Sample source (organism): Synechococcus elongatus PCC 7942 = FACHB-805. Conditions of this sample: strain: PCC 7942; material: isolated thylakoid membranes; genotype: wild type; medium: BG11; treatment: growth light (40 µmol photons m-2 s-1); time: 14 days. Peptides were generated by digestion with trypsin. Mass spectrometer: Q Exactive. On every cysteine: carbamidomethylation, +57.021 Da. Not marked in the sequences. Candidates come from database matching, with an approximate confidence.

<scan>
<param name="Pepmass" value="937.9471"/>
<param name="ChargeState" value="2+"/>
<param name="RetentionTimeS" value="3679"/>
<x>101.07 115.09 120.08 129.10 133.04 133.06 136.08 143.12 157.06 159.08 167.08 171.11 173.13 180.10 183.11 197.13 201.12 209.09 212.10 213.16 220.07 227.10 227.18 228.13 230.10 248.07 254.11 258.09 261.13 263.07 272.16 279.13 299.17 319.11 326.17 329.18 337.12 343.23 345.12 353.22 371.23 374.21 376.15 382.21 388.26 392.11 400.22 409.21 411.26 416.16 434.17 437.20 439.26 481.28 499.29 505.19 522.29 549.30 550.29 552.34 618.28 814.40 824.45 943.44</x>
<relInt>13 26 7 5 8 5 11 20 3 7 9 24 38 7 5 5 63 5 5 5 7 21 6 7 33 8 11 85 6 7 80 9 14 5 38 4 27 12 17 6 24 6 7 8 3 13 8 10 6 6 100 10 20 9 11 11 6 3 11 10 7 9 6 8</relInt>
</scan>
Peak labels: imm Q 101.07, imm C(cam) 133.04, y2-H2O 159.08, a2 173.13, b2-H2O 183.11, b2 201.12, b3 272.16, internal AVQ 299.17, y3-H2O 319.11, internal PEV 326.17, y3 337.12, a4 343.23, internal PCS 345.12, b4-H2O 353.22, b4 371.23, internal ILM(ox) 374.21, internal LM(ox)D 376.15, internal M(ox)DE 392.11, y4-H2O 416.16, y4 434.17, internal PEVI 439.26, b5-H2O 481.28, b5 499.29, internal LM(ox)DE 505.19, internal PEVIL 552.34, b8 824.45
Best hit: TVAVQPEVILM(ox)DEPCSA
Probability correct: 90%
Close rivals: nothing close
Formula: C79H131N19O29S2
Matched intensity: 56%
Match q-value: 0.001
Observed mass: 1873.880 Da
Termini: one end was not made by the enzyme